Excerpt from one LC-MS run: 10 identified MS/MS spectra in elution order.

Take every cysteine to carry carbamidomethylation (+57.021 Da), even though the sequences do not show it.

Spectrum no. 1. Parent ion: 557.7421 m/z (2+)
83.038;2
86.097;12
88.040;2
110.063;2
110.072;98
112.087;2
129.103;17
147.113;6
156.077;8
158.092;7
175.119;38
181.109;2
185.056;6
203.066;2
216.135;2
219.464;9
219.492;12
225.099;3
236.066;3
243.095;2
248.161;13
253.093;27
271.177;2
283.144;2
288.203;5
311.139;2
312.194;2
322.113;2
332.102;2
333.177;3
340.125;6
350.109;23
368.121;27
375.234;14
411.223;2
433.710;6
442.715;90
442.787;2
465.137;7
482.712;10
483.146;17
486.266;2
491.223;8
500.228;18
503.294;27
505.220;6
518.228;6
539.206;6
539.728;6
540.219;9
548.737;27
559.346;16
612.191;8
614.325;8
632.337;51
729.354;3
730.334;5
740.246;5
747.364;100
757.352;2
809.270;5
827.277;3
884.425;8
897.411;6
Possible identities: {"DDHDEQSIR": "confident"}
Peak assignments: 86.10 imm(L/I), 88.04 a1, 110.07 imm(H), 112.09 imm(R-NH3), 158.09 y1-NH3, 175.12 y1, 203.07 a2, 225.10 internal DH-CO, 253.09 internal DH, 271.18 y2-NH3, 288.20 y2, 340.13 a3, 350.11 b3-H2O, 368.12 b3, 375.23 y3, 433.71 y7-H2O++, 442.72 y7++, 465.14 b4-H2O, 483.15 b4, 486.27 y4-NH3, 491.22 y8-H2O++, 500.23 y8++, 503.29 y4, 548.74 prec-H2O++, 612.19 b5, 614.33 y5-H2O, 632.34 y5, 729.35 y6-H2O, 730.33 y6-NH3, 740.25 b6, 747.36 y6, 809.27 b7-H2O, 827.28 b7, 884.43 y7

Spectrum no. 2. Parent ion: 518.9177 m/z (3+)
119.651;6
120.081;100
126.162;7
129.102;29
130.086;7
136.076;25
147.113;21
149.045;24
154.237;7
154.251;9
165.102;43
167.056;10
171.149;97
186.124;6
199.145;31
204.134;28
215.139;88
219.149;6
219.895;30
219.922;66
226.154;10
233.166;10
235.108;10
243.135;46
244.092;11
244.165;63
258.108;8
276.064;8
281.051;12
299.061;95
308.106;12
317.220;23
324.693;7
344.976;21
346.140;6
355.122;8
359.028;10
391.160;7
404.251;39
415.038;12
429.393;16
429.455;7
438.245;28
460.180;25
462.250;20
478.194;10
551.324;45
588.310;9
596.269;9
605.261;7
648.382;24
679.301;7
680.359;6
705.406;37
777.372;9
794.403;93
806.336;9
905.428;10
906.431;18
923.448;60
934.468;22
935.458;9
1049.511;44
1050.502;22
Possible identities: {"VVFCDGGDGPLGHPK": "confident"}
Peak assignments: 120.08 imm(F), 129.10 y1-H2O, 130.09 y1-NH3, 147.11 y1, 171.15 a2, 199.15 b2, 226.15 y2-H2O, 244.17 y2, 324.69 y6++, 438.25 y4, 551.32 y5, 596.27 y12-H2O++, 605.26 y12++, 648.38 y6, 705.41 y7, 934.47 y10, 1049.51 y11
Likely co-fragmented peptide: IENEFSIGK (2+, m/z 518.77): 204.13 y2, 243.14 b2, 317.22 y3, 404.25 y4, 680.36 y6, 794.40 y7, 923.45 y8

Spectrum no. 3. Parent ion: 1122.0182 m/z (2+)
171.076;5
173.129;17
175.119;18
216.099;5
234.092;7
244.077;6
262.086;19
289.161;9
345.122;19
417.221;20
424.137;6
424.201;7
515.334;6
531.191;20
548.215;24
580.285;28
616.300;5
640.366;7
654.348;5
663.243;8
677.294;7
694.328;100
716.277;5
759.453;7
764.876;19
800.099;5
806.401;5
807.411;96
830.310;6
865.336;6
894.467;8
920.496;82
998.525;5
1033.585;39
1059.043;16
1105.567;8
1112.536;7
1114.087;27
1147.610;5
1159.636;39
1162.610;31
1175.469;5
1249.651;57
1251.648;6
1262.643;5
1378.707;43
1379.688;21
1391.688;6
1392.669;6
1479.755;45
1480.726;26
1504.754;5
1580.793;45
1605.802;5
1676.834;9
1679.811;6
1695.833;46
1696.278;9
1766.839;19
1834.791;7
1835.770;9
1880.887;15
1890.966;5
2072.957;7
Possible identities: {"CTTNADTTESEIIINYQNR": "confident"}
Peak assignments: 175.12 y1, 216.10 internal TN, 234.09 a2, 244.08 b2-H2O, 262.09 b2, 289.16 y2, 345.12 b3-H2O, 417.22 y3, 531.19 b5-NH3, 548.22 b5, 580.29 y4, 663.24 b6, 677.29 y5-NH3, 694.33 y5, 807.41 y6, 865.34 b8, 920.50 y7, 1033.59 y8, 1162.61 y9, 1249.65 y10, 1378.71 y11, 1479.76 y12, 1580.79 y13, 1695.83 y14, 1766.84 y15, 1880.89 y16

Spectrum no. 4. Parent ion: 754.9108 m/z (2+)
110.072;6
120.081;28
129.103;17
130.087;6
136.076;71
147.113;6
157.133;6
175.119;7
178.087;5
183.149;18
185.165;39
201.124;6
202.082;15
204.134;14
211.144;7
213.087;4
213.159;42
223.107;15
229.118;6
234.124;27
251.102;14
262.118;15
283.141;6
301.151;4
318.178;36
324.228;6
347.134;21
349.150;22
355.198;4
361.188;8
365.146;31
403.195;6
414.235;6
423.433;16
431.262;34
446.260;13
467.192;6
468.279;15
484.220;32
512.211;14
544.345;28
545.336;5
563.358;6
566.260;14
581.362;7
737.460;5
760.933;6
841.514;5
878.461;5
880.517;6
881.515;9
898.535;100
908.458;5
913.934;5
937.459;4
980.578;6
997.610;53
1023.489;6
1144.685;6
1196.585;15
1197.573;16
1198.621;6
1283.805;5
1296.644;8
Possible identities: {"YSNFVGSPILLNGK": "confident"}
Peak assignments: 120.08 imm(F), 129.10 y1-H2O, 130.09 y1-NH3, 136.08 imm(Y), 147.11 y1, 183.15 internal PI-CO, 202.08 internal SN, 204.13 y2, 211.14 internal PI, 223.11 a2, 234.12 internal NF-CO, 251.10 b2, 262.12 internal NF, 301.15 y3-NH3, 318.18 y3, 324.23 internal PIL, 347.13 b3-H2O, 349.15 internal SNF, 355.20 internal GSPI, 361.19 internal NFV, 365.15 b3, 414.24 y4-NH3, 431.26 y4, 484.22 a4, 512.21 b4, 544.35 y5, 737.46 y7-NH3, 841.51 y8, 880.52 y9-H2O, 881.52 y9-NH3, 898.54 y9, 980.58 y10-NH3, 997.61 y10

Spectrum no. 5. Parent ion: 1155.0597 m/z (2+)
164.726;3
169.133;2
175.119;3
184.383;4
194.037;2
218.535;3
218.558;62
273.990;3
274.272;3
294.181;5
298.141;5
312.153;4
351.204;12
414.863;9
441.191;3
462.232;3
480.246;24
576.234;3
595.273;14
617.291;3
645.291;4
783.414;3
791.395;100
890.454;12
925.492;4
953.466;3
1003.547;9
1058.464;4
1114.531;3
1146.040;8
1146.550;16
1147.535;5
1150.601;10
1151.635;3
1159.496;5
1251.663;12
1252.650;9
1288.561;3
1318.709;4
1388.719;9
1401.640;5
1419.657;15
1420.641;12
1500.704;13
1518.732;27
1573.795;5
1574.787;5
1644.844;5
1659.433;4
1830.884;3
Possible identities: {"ESVYDAAGQHTFLVPVDEGFK": "confident"}
Peak assignments: 294.18 y2, 298.14 b3-H2O, 312.15 internal PVD, 351.20 y3, 462.23 y4-H2O, 480.25 y4, 576.23 b5-H2O, 595.27 y5, 645.29 internal PVDEGF, 791.40 y7, 890.45 y8, 1003.55 y9, 1058.46 b10, 1146.04 prec-H2O++, 1146.55 prec-NH3++, 1150.60 y10, 1159.50 b11, 1251.66 y11, 1288.56 b12-H2O, 1388.72 y12, 1401.64 b13-H2O, 1419.66 b13, 1500.70 b14-H2O, 1518.73 b14, 1573.80 y14, 1574.79 y14 13C, 1644.84 y15, 1830.88 y17

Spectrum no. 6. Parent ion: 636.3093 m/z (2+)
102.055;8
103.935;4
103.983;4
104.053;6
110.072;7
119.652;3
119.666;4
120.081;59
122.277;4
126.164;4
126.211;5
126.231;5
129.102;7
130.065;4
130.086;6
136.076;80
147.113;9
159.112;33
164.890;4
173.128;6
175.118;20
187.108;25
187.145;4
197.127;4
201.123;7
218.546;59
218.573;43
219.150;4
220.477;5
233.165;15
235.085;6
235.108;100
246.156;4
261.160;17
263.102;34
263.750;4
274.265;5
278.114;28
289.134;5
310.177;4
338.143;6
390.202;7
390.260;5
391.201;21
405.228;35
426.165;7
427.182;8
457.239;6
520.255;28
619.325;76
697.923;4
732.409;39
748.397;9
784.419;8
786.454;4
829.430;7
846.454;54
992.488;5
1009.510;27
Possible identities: {"DFYNIVDVMR": "confident"}
Peak assignments: 104.05 imm(M), 120.08 imm(F), 136.08 imm(Y), 175.12 y1, 235.11 a2, 263.10 b2, 278.11 internal YN, 289.13 y2-NH3, 405.23 y3, 426.17 b3, 520.26 y4, 619.33 y5, 732.41 y6, 829.43 y7-NH3, 846.45 y7, 992.49 y8-NH3, 1009.51 y8

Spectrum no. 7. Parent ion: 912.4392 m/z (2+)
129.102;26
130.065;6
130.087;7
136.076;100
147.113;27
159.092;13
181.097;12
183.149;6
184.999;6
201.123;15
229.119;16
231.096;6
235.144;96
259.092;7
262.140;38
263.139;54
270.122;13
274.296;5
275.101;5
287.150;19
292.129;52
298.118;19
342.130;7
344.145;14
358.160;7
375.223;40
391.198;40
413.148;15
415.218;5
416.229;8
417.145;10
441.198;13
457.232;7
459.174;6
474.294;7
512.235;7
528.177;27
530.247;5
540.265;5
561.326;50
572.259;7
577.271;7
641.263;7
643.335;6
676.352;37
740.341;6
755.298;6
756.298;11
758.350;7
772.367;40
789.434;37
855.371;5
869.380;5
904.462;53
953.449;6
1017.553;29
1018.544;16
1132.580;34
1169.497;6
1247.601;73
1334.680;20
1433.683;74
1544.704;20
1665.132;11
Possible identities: {"VYQWDDLDIDSVIDK": "confident"}
Peak assignments: 129.10 y1-H2O, 130.09 y1-NH3, 136.08 imm(Y), 147.11 y1, 159.09 imm(W), 201.12 internal DL-CO, 229.12 internal DL, 235.14 a2, 262.14 y2, 263.14 b2, 292.13 internal YQ, 344.15 internal DDL, 375.22 y3, 391.20 b3, 415.22 internal IDSV, 457.23 internal DLDI, 459.17 internal DDLD, 474.29 y4, 561.33 y5, 577.27 b4, 676.35 y6, 772.37 y13-H2O++, 789.43 y7, 904.46 y8, 1017.55 y9, 1132.58 y10, 1247.60 y11, 1433.68 y12

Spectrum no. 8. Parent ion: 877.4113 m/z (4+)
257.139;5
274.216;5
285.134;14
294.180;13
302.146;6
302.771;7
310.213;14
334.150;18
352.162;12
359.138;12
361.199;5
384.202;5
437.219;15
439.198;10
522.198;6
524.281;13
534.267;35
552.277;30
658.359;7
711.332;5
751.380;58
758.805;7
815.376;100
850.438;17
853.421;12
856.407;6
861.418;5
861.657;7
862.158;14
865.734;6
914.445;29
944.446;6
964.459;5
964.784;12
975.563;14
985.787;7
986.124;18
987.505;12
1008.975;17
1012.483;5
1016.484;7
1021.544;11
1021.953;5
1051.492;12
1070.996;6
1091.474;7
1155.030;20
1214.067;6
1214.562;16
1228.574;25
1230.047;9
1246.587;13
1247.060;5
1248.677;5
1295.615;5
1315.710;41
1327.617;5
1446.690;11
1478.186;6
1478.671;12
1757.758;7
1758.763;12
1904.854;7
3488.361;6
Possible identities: {"HVDSLPFGYPFDREINEYEFHVPNM[+15.9949]YFK": "confident"}
Peak assignments: 257.14 internal FH-CO, 285.13 internal FH, 294.18 y2, 334.15 b3-H2O, 352.16 b3, 359.14 internal PNM[+15.9949], 384.20 internal FHV, 439.20 b4, 522.20 internal PNM[+15.9949]Y, 524.28 a5, 534.27 b5-H2O, 552.28 b5, 711.33 y16+++, 751.38 y6-CH4SO, 815.38 y6, 853.42 b8, 914.45 y7, 944.45 b16++, 985.79 y23+++, 986.12 y23+++ 13C, 987.51 y8-CH4SO, 1008.98 b17++, 1016.48 b9, 1051.49 y8, 1155.03 b19++, 1228.57 b20++, 1327.62 y10, 1478.19 y23++

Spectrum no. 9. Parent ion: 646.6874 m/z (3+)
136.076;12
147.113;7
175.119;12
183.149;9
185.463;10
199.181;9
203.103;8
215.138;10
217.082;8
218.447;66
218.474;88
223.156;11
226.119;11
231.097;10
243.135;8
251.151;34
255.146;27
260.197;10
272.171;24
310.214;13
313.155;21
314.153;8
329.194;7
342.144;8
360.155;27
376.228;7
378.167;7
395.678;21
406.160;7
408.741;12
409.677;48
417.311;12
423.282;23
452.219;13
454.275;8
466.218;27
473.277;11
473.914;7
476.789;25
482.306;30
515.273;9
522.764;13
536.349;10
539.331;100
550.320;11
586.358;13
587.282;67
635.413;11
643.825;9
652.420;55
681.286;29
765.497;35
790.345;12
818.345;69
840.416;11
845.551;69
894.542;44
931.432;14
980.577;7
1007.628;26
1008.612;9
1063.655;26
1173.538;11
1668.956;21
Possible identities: {"DEDHLAHIIELLGPIPR": "confident"}
Peak assignments: 175.12 y1, 215.14 internal IE-CO, 217.08 a2, 223.16 internal HL-CO, 243.14 internal IE, 251.15 internal HL, 255.15 y2-NH3, 272.17 y2, 409.68 b7++, 466.22 b8++, 482.31 y4, 522.76 b9++, 539.33 y5, 587.28 b10++, 643.83 b11++, 652.42 y6, 681.29 b6, 765.50 y7, 790.35 a7, 818.35 b7, 894.54 y8, 931.43 b8, 1007.63 y9, 1173.54 b10
Likely co-fragmented peptide: ETFAPIVYILK (2+, m/z 647.38): 147.11 y1, 231.10 b2, 260.20 y2, 378.17 b3, 536.35 y4, 635.41 y5, 845.55 y7, 1063.66 y9

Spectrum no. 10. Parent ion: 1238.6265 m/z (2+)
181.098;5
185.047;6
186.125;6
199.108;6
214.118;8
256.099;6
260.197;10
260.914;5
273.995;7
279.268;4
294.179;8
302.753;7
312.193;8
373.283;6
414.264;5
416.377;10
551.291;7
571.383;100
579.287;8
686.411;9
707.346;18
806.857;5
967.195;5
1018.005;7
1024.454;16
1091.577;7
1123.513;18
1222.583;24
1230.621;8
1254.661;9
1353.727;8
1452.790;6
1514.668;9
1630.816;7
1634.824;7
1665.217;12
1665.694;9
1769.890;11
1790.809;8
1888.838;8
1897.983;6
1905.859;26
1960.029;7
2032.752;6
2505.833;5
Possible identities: {"NVIDHQGMEVVYELYDPTILK": "confident"}
Peak assignments: 181.10 internal PT-H2O, 186.13 a2, 199.11 internal PT, 214.12 b2, 260.20 y2, 294.18 internal PTI-H2O, 312.19 internal PTI, 373.28 y3, 551.29 a5, 571.38 y5, 579.29 b5, 686.41 y6, 707.35 b6, 1018.01 y17++, 1024.45 b9, 1091.58 y9, 1123.51 b10, 1222.58 b11, 1254.66 y10, 1353.73 y11, 1452.79 y12, 1514.67 b13, 1769.89 y15, 1790.81 b15, 1888.84 b16-NH3, 1897.98 y16, 1905.86 b16

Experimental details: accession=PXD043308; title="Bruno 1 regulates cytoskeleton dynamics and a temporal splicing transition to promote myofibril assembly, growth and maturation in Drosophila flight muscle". The specimen is from Drosophila melanogaster. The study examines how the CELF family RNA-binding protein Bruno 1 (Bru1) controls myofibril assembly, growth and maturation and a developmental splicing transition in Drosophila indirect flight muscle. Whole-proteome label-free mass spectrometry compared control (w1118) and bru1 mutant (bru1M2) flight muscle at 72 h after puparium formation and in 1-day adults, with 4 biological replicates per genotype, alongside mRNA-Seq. Dissected flight muscle (30 flies per sample) processed with iST kit (trypsin); peptides separated on 25 cm C18 nanoLC column, 100 min gradient; Q Exactive HF, data-dependent top-10 acquisition, label-free. Proteins were subjected to digestion with trypsin. Acquisition details: instrument Q Exactive HF, fragmentation HCD.